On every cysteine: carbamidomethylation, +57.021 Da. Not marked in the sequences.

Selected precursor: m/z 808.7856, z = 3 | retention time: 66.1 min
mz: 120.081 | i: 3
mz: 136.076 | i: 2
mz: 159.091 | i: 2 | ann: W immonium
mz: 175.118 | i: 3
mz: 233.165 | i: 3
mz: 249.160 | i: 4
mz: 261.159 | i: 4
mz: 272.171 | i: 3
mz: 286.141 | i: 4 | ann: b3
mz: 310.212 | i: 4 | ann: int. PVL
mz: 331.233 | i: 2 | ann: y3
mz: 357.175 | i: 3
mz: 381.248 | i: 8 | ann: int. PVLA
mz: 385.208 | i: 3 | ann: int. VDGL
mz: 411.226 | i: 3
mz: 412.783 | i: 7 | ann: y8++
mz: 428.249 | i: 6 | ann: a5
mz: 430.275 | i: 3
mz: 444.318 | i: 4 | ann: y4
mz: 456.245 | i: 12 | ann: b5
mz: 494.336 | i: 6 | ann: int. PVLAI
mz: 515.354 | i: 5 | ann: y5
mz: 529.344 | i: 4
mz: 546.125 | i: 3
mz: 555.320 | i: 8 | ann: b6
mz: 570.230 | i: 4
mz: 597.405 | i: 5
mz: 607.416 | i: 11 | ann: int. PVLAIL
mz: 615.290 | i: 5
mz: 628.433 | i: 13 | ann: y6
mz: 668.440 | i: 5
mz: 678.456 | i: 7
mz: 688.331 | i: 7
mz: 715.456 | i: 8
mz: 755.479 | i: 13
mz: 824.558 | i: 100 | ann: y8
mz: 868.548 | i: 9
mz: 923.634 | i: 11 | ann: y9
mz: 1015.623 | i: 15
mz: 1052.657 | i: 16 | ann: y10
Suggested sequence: AVDGLVASSWVDTAEVPVLAILAK 0.90
Formula: C111H182N26O34
Monoisotopic mass: 2423.3312 Da
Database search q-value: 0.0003
Source protein: Uncharacterized protein (PPAR00522_LOCUS17100, A0A7S0YMV7)
Position in protein: 375-398
Neutral mass: 2423.335 Da

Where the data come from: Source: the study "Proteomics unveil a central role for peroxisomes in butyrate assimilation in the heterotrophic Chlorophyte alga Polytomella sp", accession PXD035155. Material from Polytomella sp. SAG 198.80 was analysed. Experimental condition: strain: SAG 198.80; material: cells; medium: HBP medium with butyrate (1 gC/L); time: exponential growth phase. Peptides were produced with trypsin as the protease. MS instrument: Q Exactive HF.